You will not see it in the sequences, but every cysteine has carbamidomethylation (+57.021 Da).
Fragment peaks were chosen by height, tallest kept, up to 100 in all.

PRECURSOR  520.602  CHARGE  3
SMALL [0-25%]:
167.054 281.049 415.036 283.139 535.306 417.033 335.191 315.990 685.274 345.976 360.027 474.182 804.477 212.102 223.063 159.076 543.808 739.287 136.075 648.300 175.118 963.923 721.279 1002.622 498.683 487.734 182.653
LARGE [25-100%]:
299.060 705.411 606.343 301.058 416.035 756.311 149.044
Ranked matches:
  ASDEAPNAVVASITSK: 99%
Mods: none
Explained intensity: 39%
Bond coverage: 8 of 15
Neutral mass: 1558.784 Da
Order taken from the database: A1-S2, D3-A5, P6-N7, S12-I13, T14-K16
Peak identities:
- y3+, 335.191
- y5+, 535.306
- y6+, 606.343
- y7+, 705.411
- y8+, 804.477
- y11++, 543.808
- b2+, 159.076
- b5+, 474.182
- b7+, 685.274
- b8+, 756.311
- b8-NH3+, 739.287
- int(APN), 283.139

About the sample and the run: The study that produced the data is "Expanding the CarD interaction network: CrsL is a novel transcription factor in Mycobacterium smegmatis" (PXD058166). Sample source (organism): Mycolicibacterium smegmatis. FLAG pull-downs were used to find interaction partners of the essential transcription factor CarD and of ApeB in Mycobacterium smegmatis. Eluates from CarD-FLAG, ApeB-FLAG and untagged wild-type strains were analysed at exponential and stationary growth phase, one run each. Protein digestion was performed with trypsin. Precursors were fragmented using HCD; instrument: Orbitrap Fusion Lumos.